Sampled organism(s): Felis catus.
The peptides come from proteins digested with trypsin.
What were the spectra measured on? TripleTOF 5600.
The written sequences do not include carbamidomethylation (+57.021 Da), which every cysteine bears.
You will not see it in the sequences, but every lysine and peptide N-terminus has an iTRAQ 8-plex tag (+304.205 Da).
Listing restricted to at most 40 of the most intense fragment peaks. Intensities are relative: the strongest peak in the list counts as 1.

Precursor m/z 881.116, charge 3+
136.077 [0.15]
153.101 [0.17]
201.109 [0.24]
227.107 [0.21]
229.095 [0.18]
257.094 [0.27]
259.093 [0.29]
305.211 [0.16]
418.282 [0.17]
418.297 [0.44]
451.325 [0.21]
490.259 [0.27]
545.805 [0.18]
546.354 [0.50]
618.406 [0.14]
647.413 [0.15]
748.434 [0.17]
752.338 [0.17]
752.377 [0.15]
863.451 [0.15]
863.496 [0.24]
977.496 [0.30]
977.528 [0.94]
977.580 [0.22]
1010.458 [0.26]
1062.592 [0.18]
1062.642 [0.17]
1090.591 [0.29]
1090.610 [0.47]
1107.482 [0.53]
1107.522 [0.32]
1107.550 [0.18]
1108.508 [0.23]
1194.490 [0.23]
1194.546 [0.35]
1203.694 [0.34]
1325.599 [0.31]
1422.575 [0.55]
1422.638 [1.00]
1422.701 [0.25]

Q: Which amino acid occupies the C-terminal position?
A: R (arginine).

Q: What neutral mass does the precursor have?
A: It comes to 2640.326 Da, via (m/z − 1.00728) × 3.

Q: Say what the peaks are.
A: y4 = 490.259 | y8 = 1010.458 | y9 +P = 1107.482 | y10 +S = 1194.546 | b1 +L = 418.297 | b2 +Q = 546.354 | b3 +T = 647.413 | b6 +TDN = 977.528 | b7 +L = 1090.610 | b8 +L = 1203.694 | whole tag = 305.211

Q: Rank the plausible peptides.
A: LQTTDNLLPM[Oxidation]SPEEFDEVSR
Probability correct: 99%
Not ruled out: none